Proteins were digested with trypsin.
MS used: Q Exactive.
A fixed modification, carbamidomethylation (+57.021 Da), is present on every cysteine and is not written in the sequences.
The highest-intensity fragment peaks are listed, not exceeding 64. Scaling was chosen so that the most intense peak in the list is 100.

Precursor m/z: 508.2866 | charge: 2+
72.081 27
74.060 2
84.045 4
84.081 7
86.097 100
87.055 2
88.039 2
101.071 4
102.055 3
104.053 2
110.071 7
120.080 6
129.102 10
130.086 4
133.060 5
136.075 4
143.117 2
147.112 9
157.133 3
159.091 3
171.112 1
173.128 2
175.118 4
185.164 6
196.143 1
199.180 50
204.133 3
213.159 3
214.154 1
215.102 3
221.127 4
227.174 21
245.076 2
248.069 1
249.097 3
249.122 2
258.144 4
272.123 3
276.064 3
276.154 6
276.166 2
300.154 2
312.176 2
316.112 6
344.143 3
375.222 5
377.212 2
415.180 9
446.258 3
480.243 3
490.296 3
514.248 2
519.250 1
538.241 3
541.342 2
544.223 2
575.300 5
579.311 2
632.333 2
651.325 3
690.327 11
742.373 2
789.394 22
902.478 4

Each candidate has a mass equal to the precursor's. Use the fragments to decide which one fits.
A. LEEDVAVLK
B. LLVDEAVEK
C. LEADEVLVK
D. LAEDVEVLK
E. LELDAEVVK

The answer is B.

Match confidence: secure
Matched peaks:
- 72.081: Imm-V
- 84.045: Imm-E-H2O
- 84.081: Imm-K-NH3
- 86.097: Imm-L/I
- 88.039: Imm-D
- 102.055: Imm-E
- 129.102: y1-H2O
- 130.086: y1-NH3
- 143.117: internal AV-CO
- 147.112: y1
- 171.112: internal AV
- 185.164: internal LV-CO
- 199.180: a2
- 213.159: internal LV
- 215.102: internal VD
- 227.174: b2
- 245.076: internal DE
- 258.144: y2-H2O
- 276.154: y2
- 300.154: internal EAV
- 316.112: internal DEA
- 344.143: internal VDE
- 375.222: y3
- 415.180: internal VDEA
- 446.258: y4
- 575.300: y5
- 690.327: y6
- 789.394: y7
- 902.478: y8